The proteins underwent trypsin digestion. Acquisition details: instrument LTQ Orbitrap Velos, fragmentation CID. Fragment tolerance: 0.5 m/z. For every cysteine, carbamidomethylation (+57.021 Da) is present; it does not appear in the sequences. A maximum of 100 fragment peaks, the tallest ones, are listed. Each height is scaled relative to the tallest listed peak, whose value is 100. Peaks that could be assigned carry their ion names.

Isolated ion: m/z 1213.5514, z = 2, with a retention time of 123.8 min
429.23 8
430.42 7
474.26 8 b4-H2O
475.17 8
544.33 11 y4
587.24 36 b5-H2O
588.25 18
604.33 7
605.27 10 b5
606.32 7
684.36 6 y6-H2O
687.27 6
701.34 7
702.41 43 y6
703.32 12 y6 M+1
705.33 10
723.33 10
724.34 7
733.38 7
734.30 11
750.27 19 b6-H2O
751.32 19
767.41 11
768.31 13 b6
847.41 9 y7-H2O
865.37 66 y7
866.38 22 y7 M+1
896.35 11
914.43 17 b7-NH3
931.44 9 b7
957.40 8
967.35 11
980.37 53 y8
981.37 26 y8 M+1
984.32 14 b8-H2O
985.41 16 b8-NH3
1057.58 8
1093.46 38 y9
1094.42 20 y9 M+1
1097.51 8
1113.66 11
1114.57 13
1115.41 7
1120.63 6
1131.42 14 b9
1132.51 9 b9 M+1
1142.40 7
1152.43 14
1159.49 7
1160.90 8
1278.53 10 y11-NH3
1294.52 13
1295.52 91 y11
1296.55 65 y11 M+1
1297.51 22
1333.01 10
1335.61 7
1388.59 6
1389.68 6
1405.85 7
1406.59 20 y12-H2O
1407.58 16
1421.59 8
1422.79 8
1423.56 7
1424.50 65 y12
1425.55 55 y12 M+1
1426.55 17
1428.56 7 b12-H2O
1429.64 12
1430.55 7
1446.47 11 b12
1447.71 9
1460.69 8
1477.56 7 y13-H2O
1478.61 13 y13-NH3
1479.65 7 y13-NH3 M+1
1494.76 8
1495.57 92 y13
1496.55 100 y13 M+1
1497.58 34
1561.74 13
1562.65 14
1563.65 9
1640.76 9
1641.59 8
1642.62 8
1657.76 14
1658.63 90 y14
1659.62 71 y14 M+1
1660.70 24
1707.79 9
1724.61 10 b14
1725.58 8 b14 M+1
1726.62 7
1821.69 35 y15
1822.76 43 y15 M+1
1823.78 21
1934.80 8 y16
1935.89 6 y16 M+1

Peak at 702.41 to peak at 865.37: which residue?
A residue mass of 163.06, that of tyrosine (Y), matches the observed gap of 162.96.

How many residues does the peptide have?
Its length is 20 residues.

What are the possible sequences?
1. ETFNLYYAESDLDYGTNFQK(+8.01), 0.99

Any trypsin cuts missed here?
No.

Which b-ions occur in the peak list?
b5, b6, b7, b9, b12 and b14.

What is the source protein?
Ephrin type-A receptor 2 (EPHA2, P29317), residues 117 to 136.